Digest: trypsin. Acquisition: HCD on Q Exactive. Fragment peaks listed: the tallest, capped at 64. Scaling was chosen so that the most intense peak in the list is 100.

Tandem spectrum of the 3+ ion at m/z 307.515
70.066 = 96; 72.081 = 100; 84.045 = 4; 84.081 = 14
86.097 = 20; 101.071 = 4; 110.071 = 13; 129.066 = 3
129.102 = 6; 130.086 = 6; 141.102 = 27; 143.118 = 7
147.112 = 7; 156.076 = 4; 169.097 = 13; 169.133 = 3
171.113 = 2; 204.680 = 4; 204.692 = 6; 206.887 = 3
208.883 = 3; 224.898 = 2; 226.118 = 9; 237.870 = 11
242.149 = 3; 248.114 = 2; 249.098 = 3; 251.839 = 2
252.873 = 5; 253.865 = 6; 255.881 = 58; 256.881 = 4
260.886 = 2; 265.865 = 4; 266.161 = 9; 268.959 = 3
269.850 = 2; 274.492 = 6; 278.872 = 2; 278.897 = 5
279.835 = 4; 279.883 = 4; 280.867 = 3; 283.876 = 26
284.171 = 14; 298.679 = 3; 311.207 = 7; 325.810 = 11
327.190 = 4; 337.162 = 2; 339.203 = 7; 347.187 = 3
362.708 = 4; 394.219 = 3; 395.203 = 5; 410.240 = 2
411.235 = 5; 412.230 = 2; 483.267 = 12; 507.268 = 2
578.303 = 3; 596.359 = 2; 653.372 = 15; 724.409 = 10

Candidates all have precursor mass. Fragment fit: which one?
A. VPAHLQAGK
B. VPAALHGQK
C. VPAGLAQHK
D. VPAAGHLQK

Choose C, VPAGLAQHK. b and y ions matched in the spectrum: 6 for A, 7 for B, 10 for C and 7 for D.

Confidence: 99%
Peak labels: 70.066 is P immonium, 72.081 is V immonium, 84.045 is Q-NH3 immonium, 84.081 is K-NH3 immonium, 86.097 is L/I immonium, 101.071 is Q immonium, 110.071 is H immonium, 129.066 is int. AG, 129.102 is y1-H2O, 130.086 is y1-NH3, 141.102 is int. PA-CO, 143.118 is int. GL-CO, 147.112 is y1, 169.097 is int. PA, 169.133 is a2, 171.113 is int. GL, 226.118 is int. PAG, 242.149 is int. AGL, 266.161 is y2-H2O, 274.492 is y8^3, 284.171 is y2, 298.679 is y5^2, 327.190 is y6^2, 337.162 is int. AQH, 339.203 is int. PAGL, 362.708 is y7^2, 394.219 is y3-H2O, 395.203 is y3-NH3, 410.240 is int. PAGLA, 411.235 is y8^2, 412.230 is y3, 483.267 is y4, 653.372 is y6, 724.409 is y7